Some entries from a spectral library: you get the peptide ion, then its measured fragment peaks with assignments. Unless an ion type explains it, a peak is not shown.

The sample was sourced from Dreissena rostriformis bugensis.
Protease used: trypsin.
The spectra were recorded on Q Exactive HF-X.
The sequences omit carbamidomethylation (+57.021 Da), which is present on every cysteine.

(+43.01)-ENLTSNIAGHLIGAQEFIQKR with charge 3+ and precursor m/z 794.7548
1302.730: 22 = y11
1189.661: 51 = y10
1076.581: 86 = y9
992.043: 73 = y18 2+
948.522: 20 = y7
941.525: 55 = y17 2+
820.453: 23 = y6
784.437: 41 = y14 2+
748.923: 16 = y13 2+
737.407: 35 = y20 3+
720.401: 16 = y12 2+
501.227: 23 = b4
431.272: 20 = y3
400.184: 18 = b3
379.207: 17 = int. IAGH
287.098: 97 = b2
228.134: 25 = int. NL
215.140: 27 = int. LT
200.140: 28 = int. NL-CO
175.119: 44 = y1
173.056: 80 = b1
145.061: 26 = a1
120.081: 100 = imm F
110.072: 42 = imm H
102.055: 30 = imm E
P(correct): 90%

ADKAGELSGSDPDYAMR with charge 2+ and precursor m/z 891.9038
1468.648: 14 = y14
1397.601: 24 = y13
1340.587: 8 = y12
1211.536: 27 = y11
1098.452: 39 = y10
1031.472: 12 = b11
1011.419: 22 = y9
882.912: 7 = prec-H2O 2+
867.375: 4 = y7
798.868: 13 = y15 2+
790.367: 4 = y15-NH3 2+
772.390: 4 = b8
752.339: 100 = y6
685.357: 8 = b7
667.349: 3 = b7-H2O
657.359: 5 = a7
572.266: 13 = b6
554.260: 5 = b6-H2O
540.260: 31 = y4
443.227: 4 = b5
386.202: 24 = b4
368.192: 18 = b4-H2O
315.169: 8 = b3
297.156: 9 = b3-H2O
258.110: 3 = int. AGE
244.130: 12 = int. DK
175.120: 13 = y1
P(correct): 99%

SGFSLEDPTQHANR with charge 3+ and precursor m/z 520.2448
1067.497: 6 = y9
938.449: 9 = y8
823.415: 39 = y7
726.365: 12 = y6
634.306: 6 = y11 2+
625.316: 11 = y5
590.788: 5 = y10 2+
534.249: 6 = y9 2+
525.243: 7 = y9-H2O 2+
497.257: 20 = y4
469.727: 11 = y8 2+
412.212: 34 = y7 2+
363.686: 5 = y6 2+
360.200: 13 = y3
292.132: 7 = b3
289.162: 5 = y2
243.134: 5 = int. LE
235.109: 4 = int. FS
215.139: 6 = int. LE-CO
207.113: 5 = int. FS-CO
201.124: 17 = int. SL
175.119: 17 = y1
173.129: 37 = int. SL-CO
145.060: 8 = b2
120.081: 100 = imm F
117.066: 5 = a2
110.072: 15 = imm H
102.055: 5 = imm E
101.071: 6 = imm Q
P(correct): 99%